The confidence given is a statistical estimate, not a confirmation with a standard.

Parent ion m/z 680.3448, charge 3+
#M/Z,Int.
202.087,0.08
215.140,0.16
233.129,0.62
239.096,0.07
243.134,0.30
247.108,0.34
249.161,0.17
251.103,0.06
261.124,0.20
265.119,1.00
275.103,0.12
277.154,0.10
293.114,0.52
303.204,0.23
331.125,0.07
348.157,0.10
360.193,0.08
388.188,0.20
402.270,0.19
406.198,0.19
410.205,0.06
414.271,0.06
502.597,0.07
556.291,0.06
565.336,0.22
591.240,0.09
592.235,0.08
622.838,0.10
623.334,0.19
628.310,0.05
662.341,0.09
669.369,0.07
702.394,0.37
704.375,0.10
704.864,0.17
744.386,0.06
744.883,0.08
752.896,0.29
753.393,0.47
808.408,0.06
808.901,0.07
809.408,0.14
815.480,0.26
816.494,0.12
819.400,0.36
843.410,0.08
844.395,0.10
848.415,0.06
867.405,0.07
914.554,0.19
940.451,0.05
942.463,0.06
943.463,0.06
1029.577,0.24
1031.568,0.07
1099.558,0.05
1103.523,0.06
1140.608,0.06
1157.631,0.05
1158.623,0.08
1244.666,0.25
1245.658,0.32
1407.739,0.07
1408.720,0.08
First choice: EYLEPYSQDVLHYVGVK (prob. 99%)
Modifications: none
Formula: C95H139N21O29
Calculated mass: 2038.0048 Da
Precursor error: +3.8 ppm
Intensity explained: 74%
Backbone bonds with an ion: 13 of 16
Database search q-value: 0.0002
From protein: Arylphorin (LOC113516268, Q24995)
Location: 446-462
Taxon: Galleria mellonella
Observed mass: 2038.013 Da
Assignments: int(LE-CO) at 215.14 | int(PY-CO) at 233.13 | int(LE) at 243.13 | int(YL-CO) at 249.16 | int(YS) at 251.10 | int(PY) at 261.12 | a2+ at 265.12 | b2-H2O+ at 275.10 | int(YL) at 277.15 | b2+ at 293.11 | y3+ at 303.20 | int(SQD) at 331.13 | int(PYS) at 348.16 | b3-H2O+ at 388.19 | y4+ at 402.27 | b3+ at 406.20 | y5+ at 565.34 | int(PYSQD) at 591.24 | y11++ at 622.84 | y6+ at 702.39 | y12++ at 704.38 | y13-NH3++ at 744.39 | y13-NH3++ 13C at 744.88 | y13++ at 752.90 | y13++ 13C at 753.39 | y14-H2O++ at 808.41 | y14-NH3++ at 808.90 | y14-NH3++ 13C at 809.41 | y7+ at 815.48 | y8+ at 914.55 | y9+ at 1029.58 | y10-NH3+ at 1140.61 | y10+ at 1157.63 | y11+ at 1244.67 | y11+ 13C at 1245.66 | y12+ at 1407.74

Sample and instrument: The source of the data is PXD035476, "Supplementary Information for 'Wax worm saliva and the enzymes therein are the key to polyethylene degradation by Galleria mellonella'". Species sampled: Galleria mellonella. Experimental condition: material: saliva; time: larva; medium: beeswax. The proteins had been digested by trypsin. Acquired on Q Exactive HF.